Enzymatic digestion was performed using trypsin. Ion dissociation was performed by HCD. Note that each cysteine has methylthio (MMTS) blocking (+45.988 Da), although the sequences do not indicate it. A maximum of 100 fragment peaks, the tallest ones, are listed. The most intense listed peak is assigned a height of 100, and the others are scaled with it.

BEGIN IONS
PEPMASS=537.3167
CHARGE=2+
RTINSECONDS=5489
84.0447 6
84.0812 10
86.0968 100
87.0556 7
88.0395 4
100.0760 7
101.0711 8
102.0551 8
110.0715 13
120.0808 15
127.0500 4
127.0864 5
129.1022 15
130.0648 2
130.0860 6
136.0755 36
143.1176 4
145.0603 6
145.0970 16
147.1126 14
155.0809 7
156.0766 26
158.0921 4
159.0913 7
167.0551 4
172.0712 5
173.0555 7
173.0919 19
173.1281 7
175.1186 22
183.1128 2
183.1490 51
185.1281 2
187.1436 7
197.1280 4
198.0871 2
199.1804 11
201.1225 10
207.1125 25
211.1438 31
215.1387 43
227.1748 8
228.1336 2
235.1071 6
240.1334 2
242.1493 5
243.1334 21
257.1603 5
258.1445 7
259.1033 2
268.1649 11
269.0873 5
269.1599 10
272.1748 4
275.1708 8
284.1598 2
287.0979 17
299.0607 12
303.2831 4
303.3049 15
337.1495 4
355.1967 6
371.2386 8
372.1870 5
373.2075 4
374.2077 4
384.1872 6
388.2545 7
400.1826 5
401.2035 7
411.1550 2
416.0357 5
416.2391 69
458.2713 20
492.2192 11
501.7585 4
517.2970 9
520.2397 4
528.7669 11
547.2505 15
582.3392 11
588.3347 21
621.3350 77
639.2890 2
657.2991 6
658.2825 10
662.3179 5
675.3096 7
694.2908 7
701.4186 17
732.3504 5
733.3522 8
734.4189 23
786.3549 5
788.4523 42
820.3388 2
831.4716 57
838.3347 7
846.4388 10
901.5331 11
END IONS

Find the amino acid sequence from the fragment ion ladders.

Precursor (2+) at m/z 537.3167: neutral mass 1072.619 Da.

Reading from the C-terminal end, the y series starts at water plus a proton (19.018):
y1 147.1126: +128.0948 = K
y2 275.1708: +128.0582 = Q
y3 388.2545: +113.0837 = L/I
y4 517.2970: +129.0425 = E
y5 588.3347: +71.0377 = A
y6 701.4186: +113.0839 = L/I
y7 788.4523: +87.0337 = S
y8 901.5331: +113.0808 = L/I
The whole peptide (MH+) lies 172.09 above the last y ion, matching perhaps A + T (order unknown)

We read the b series from the N-terminus, starting from a proton (1.007):
b2 173.0919: +172.0846 = perhaps A + T (order unknown)
b4 373.2075: +200.1156 = perhaps L/I + S, or T + V (order unknown)

Partial sequence: [gap 172.0846]LSLAELQK. Read L as L or I.

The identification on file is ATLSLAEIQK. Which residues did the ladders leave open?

AT weighs 172.085, for the gap of 172.0846.
Total: 1072.613 Da calculated, 1072.619 Da from the precursor.

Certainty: 90%
Matched peaks: [(84.0447, "Imm-E-H2O"), (84.0812, "Imm-K-NH3"), (86.0968, "Imm-L/I"), (101.0711, "Imm-Q"), (102.0551, "Imm-E"), (129.1022, "y1-H2O"), (130.0860, "y1-NH3"), (145.0970, "a2"), (147.1126, "y1"), (155.0809, "b2-H2O"), (173.0919, "b2"), (257.1603, "y2-H2O"), (258.1445, "y2-NH3"), (268.1649, "b3-H2O"), (275.1708, "y2"), (355.1967, "b4-H2O"), (373.2075, "b4"), (388.2545, "y3"), (401.2035, "internal-SLAE"), (517.2970, "y4"), (588.3347, "y5"), (701.4186, "y6"), (788.4523, "y7"), (901.5331, "y8")]